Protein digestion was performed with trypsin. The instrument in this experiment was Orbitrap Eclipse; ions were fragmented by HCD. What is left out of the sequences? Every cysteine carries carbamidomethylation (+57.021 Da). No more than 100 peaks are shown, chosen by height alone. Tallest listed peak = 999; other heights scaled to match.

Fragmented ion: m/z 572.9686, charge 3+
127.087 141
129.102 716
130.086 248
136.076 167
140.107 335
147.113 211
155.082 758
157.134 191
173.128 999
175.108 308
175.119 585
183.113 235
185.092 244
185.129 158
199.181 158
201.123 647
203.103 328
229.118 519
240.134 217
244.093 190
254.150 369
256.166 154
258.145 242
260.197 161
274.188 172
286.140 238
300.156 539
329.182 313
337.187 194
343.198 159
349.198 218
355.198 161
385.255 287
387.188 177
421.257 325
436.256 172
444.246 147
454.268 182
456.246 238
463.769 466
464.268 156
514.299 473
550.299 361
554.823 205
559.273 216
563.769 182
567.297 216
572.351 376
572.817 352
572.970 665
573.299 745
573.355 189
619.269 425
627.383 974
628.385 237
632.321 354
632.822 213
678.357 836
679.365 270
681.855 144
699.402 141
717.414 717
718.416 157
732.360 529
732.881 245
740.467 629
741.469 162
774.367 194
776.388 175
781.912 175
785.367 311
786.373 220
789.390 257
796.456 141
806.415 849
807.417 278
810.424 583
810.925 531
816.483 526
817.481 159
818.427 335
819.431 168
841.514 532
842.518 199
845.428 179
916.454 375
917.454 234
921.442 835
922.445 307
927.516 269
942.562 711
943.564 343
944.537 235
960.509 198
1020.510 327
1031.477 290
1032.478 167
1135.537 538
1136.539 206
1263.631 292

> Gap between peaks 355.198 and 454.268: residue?
Observed 99.070, residue mass 99.068, matched to valine (V).

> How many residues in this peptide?
Residue count: 15.

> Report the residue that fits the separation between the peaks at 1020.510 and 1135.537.
Subtraction gives 115.027, which matches the residue mass of aspartate (D) (115.027).

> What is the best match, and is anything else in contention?
PGVTVKDVN[Deamidated]QQEFVR, high, 99%

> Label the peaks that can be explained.
127.087 a2+, 155.082 b2+, 175.119 y1+, 240.134 internal GVT-H2O, 254.150 b3+, 258.145 internal GVT, 274.188 y2+, 337.187 b4-H2O+, 343.198 internal VKD, 349.198 b7++, 355.198 b4+, 421.257 y3+, 436.256 b5-H2O+, 444.246 internal TVKD, 454.268 b5+, 456.246 b9++, 550.299 y4+, 559.273 y9-H2O++, 567.297 precursor-NH3+++, 572.970 precursor+++, 573.299 precursor+++ 13C, 632.321 y10++, 632.822 y10++ 13C, 678.357 y5+, 679.365 y5+ 13C, 681.855 y11++, 781.912 y13++, 789.390 y6-NH3+, 796.456 b8+, 806.415 y6+, 807.417 y6+ 13C, 810.424 y14++, 810.925 y14++ 13C, 921.442 y7+, 922.445 y7+ 13C, 1020.510 y8+, 1135.537 y9+, 1136.539 y9+ 13C, 1263.631 y10+

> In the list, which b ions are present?
b2, b3, b4, b5, b7, b8 and b9.